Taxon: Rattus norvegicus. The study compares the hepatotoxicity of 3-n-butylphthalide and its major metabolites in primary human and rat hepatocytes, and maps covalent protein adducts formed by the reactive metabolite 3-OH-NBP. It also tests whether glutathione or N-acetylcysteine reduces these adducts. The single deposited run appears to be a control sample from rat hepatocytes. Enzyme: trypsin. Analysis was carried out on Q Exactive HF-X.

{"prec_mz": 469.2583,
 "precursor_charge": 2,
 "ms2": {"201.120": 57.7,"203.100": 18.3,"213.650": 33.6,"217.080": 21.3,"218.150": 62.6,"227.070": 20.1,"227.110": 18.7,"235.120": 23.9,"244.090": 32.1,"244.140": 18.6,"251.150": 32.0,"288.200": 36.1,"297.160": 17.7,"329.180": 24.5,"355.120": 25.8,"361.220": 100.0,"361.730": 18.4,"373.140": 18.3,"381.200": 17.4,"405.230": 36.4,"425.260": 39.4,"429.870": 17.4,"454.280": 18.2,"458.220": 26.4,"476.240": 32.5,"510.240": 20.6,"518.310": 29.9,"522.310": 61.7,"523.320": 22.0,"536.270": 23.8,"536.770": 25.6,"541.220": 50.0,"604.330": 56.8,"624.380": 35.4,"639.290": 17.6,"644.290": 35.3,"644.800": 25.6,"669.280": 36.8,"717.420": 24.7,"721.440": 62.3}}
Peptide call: DTPGIHIGK
Assignment confidence: very low, 35%
Other contenders: something unlisted [moderate, 65%]
Measured neutral mass: 936.502 Da
Fragment annotation: 217.080 b2+, 361.220 y7++, 454.280 y4+, 624.380 y6+, 721.440 y7+